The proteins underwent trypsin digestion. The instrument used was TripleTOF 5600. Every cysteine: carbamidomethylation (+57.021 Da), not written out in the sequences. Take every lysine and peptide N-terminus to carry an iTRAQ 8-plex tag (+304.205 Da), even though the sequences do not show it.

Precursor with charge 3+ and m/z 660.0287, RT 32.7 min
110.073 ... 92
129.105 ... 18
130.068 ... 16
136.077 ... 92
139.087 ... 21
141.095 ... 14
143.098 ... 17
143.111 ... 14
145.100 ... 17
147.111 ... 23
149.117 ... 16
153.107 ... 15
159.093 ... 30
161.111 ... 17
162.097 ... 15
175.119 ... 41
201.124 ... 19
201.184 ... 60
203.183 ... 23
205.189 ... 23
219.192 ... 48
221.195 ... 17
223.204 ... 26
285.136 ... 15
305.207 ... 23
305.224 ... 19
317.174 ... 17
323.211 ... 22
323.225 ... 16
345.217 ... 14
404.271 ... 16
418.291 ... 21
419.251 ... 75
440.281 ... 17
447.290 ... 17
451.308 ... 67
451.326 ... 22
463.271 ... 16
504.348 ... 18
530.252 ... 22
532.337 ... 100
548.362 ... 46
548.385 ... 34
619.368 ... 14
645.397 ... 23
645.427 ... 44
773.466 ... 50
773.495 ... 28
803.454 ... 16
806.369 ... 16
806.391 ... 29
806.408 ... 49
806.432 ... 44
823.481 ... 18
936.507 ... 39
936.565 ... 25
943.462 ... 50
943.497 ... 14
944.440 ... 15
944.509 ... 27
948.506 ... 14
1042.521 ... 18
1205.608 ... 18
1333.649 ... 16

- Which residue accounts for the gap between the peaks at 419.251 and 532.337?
  The gap is 113.086, which matches leucine or isoleucine (L/I), residue mass 113.084.

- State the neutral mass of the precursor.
  The value is 1977.064 Da, the product of (m/z − 1.00728) and 3.

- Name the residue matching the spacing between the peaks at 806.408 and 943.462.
  Peak-to-peak difference 137.054; matches histidine (H), residue mass 137.059.

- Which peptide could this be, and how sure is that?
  {"NLIQYVHFGQEGIR": 0.99}

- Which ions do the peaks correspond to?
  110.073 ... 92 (imm(H))
129.105 ... 18 (?)
130.068 ... 16 (?)
136.077 ... 92 (imm(Y))
139.087 ... 21 (?)
141.095 ... 14 (?)
143.098 ... 17 (?)
143.111 ... 14 (?)
145.100 ... 17 (?)
147.111 ... 23 (?)
149.117 ... 16 (?)
153.107 ... 15 (?)
159.093 ... 30 (?)
161.111 ... 17 (?)
162.097 ... 15 (?)
175.119 ... 41 (y1)
201.124 ... 19 (?)
201.184 ... 60 (?)
203.183 ... 23 (?)
205.189 ... 23 (?)
219.192 ... 48 (?)
221.195 ... 17 (?)
223.204 ... 26 (?)
285.136 ... 15 (?)
305.207 ... 23 (?)
305.224 ... 19 (?)
317.174 ... 17 (?)
323.211 ... 22 (?)
323.225 ... 16 (?)
345.217 ... 14 (y3)
404.271 ... 16 (?)
418.291 ... 21 (?)
419.251 ... 75 (b1)
440.281 ... 17 (?)
447.290 ... 17 (?)
451.308 ... 67 (?)
451.326 ... 22 (?)
463.271 ... 16 (?)
504.348 ... 18 (a2)
530.252 ... 22 (?)
532.337 ... 100 (b2)
548.362 ... 46 (?)
548.385 ... 34 (?)
619.368 ... 14 (?)
645.397 ... 23 (?)
645.427 ... 44 (b3)
773.466 ... 50 (?)
773.495 ... 28 (b4)
803.454 ... 16 (?)
806.369 ... 16 (?)
806.391 ... 29 (?)
806.408 ... 49 (y7)
806.432 ... 44 (?)
823.481 ... 18 (?)
936.507 ... 39 (?)
936.565 ... 25 (?)
943.462 ... 50 (y8)
943.497 ... 14 (?)
944.440 ... 15 (?)
944.509 ... 27 (?)
948.506 ... 14 (?)
1042.521 ... 18 (y9)
1205.608 ... 18 (y10)
1333.649 ... 16 (y11)

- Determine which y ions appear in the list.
  y1, y3, y7, y8, y9, y10 and y11.

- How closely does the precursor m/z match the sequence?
  Compared with the calculated m/z (660.0319), the error amounts to -4.9 ppm.